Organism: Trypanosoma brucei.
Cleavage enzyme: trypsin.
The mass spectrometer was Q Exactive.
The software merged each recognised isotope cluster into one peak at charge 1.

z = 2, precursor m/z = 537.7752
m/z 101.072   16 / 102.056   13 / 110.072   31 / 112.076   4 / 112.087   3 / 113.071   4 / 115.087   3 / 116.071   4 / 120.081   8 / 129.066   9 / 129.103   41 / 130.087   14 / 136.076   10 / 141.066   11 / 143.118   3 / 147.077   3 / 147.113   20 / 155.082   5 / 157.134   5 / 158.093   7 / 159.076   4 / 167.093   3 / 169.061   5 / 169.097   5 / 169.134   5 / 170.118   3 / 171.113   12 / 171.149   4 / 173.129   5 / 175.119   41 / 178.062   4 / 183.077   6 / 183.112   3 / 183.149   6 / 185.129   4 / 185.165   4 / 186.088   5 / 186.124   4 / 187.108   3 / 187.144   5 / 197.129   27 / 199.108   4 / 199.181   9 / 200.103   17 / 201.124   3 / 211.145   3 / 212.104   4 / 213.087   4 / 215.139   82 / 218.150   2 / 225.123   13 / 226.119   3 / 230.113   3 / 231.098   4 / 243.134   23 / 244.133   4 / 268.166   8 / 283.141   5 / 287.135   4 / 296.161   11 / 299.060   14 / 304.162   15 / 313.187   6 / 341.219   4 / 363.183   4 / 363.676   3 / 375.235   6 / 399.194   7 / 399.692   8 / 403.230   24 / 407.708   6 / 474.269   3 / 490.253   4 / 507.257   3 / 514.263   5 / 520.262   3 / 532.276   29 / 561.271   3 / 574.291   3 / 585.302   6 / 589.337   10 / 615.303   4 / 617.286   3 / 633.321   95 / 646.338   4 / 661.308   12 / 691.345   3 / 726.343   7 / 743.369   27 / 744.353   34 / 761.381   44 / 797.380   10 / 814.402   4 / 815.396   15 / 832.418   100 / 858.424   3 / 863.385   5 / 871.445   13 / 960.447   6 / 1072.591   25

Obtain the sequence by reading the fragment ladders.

The precursor at m/z 537.7752 with charge 2+ has a neutral mass of 1073.536 Da.

y series, C-terminal end first, starting from the mass of water plus a proton (19.018):
y1 175.119: +156.101 = R
y2 304.162: +129.043 = E
y3 403.230: +99.068 = V
y4 532.276: +129.046 = E
y5 633.321: +101.045 = T
y6 761.381: +128.060 = Q
y7 832.418: +71.037 = A
The last y ion falls 242.13 short of MH+, which corresponds to a mass that would fit E + L/I, or K + N

So far the sequence reads <gap 242.13>AQTEVER, with masses in place of the unread parts.

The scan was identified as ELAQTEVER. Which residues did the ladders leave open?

The gap of 242.13 is EL, calculated 242.127.
The whole peptide comes to 1073.535 Da, against 1073.536 measured.

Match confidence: very strong
Peak assignments:
| m/z | ion |
|---|---|
| 101.07 | Q immonium |
| 102.06 | a1 |
| 112.09 | R-NH3 immonium |
| 157.13 | int LA-CO |
| 158.09 | y1-NH3 |
| 175.12 | y1 |
| 185.13 | int LA |
| 200.10 | int AQ |
| 212.10 | int QT-H2O |
| 213.09 | int TE-H2O |
| 215.14 | a2 |
| 225.12 | b2-H2O |
| 230.11 | int QT |
| 231.10 | int TE |
| 243.13 | b2 |
| 287.14 | y2-NH3 |
| 296.16 | b3-H2O |
| 304.16 | y2 |
| 313.19 | int LAQ |
| 403.23 | y3 |
| 407.71 | y7-H2O++ |
| 514.26 | y4-H2O |
| 532.28 | y4 |
| 633.32 | y5 |
| 743.37 | y6-H2O |
| 744.35 | y6-NH3 |
| 761.38 | y6 |
| 814.40 | y7-H2O |
| 815.40 | y7-NH3 |
| 832.42 | y7 |